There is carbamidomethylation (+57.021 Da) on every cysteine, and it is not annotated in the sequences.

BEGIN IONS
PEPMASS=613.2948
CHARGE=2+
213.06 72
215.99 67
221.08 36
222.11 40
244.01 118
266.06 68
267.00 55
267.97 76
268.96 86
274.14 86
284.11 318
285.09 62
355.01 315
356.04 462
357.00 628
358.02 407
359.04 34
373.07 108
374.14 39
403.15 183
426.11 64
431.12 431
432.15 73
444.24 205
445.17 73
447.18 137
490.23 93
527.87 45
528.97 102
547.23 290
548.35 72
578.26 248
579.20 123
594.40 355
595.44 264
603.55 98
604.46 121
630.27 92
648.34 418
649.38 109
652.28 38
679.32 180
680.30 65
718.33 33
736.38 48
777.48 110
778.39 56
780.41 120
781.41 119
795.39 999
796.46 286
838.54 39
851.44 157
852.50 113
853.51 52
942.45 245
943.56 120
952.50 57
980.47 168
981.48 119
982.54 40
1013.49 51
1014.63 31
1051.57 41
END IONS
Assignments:
y(2) +VR: 274.14
y(4) +SE: 490.23
y(5) +G: 547.23
y(6) +T: 648.34
y(7) +F: 795.39
y(8) +F: 942.45
y(9) +A: 1013.49
b(2) +DP: 213.06
b(3) +A: 284.11
b(4) +F: 431.12
b(5) +F: 578.26
b(6) +T: 679.32
b(7) +G: 736.38
b(9) +SE: 952.50
b(10) +V: 1051.57
y(6)-H2O: 630.27
b(3)-H2O: 266.06
b(7)-H2O: 718.33
y(3) or a(4): 403.15
precursor-H2O++: 604.46
b(4) iso1: 432.15
y(5) iso1: 548.35
b(5) iso1: 579.20
y(6) iso1: 649.38
b(6) iso1: 680.30
y(7) iso1: 796.46
y(8) iso1: 943.56
y(9) iso1: 1014.63
Possible sequences:
- DPAFFTGSEVR [99%]
Monoisotopic mass: 1224.5775 Da
Intensity explained: 50%
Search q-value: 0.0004
Source protein: mitochondrial processing peptidase (POPTR_004G118900, A0A2K2ATD5)
Location: 312-322

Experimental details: Organism(s): Populus tremula x Populus alba. Recorded for this sample: strain: INRA 717-1B4; material: leaf; extract: chitin bead affinity pull-down, SDS-PAGE gel slice in-gel tryptic digest. The digesting enzyme was trypsin. Acquisition was done on LTQ Orbitrap Velos. Fragment masses are of low resolution, good to about 0.5 m/z.